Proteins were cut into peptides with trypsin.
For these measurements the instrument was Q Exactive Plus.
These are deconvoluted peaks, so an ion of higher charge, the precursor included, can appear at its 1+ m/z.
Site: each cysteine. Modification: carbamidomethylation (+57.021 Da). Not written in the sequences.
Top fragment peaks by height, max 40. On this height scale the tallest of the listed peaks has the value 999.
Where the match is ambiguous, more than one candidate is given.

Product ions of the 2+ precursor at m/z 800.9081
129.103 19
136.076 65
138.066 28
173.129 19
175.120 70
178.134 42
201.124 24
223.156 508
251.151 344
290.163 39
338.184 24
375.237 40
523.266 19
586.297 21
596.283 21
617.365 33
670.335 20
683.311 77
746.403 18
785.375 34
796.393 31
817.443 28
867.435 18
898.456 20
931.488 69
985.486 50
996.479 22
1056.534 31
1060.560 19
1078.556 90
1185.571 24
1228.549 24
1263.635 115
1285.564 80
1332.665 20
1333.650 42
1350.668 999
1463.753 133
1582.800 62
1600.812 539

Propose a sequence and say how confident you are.
HISGQFNAELESIR (almost certain)

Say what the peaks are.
[(1350.668, "y12"), (1600.812, "prec"), (223.156, "a2"), (251.151, "b2"), (1463.753, "y13"), (1263.635, "y11"), (1078.556, "y9"), (175.120, "y1"), (931.488, "y8"), (1333.650, "y12-17"), (375.237, "y3"), (617.365, "y5"), (817.443, "y7"), (201.124, "int IS"), (338.184, "b3"), (670.335, "b6"), (1332.665, "y12-18"), (523.266, "b5"), (173.129, "int IS-28"), (746.403, "y6")]

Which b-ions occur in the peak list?
b2, b3, b5 and b6.

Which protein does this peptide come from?
Phosphate-specific transport system accessory protein PhoU (phoU, O32488), residues 9 to 22.

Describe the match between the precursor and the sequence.
A theoretical m/z of 800.9075 puts the error at +0.7 ppm.

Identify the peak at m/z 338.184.
For m/z 338.184, the assignment is b3: the first 3 residues (HIS), charge 1+.